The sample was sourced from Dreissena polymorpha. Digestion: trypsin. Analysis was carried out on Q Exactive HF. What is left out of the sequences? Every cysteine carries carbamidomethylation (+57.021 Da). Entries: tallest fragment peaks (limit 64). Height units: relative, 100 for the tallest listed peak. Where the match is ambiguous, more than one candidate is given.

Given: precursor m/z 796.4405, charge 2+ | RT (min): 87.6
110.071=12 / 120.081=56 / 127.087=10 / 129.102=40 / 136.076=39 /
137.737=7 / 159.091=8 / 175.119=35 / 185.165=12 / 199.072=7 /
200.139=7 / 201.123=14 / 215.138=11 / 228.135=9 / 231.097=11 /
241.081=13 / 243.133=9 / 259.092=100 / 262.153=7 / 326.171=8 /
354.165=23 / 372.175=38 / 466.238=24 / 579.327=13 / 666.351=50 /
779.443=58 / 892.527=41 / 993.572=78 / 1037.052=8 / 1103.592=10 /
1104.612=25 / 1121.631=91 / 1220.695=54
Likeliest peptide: EEIVQTLLSLGFSR (firm, 99%)
Mods: none
Formula: C71H118N18O23
Calculated monoisotopic mass: 1590.8617 Da
Error: +3.0 ppm
Explained intensity: 83%
Backbone bonds with an ion: 11 of 13
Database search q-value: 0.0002
Neutral mass: 1590.866 Da
Residues the ladder does not order: G11-F12
Annotated peaks: 120.081 -> immonium F; 175.119 -> y1; 200.139 -> internal VQ-CO; 201.123 -> internal LS; 215.138 -> internal TL; 228.135 -> internal VQ; 231.097 -> a2; 241.081 -> b2-H2O; 243.133 -> internal EI; 259.092 -> b2; 262.153 -> y2; 354.165 -> b3-H2O; 372.175 -> b3; 466.238 -> y4; 579.327 -> y5; 666.351 -> y6; 779.443 -> y7; 892.527 -> y8; 993.572 -> y9; 1104.612 -> y10-NH3; 1121.631 -> y10; 1220.695 -> y11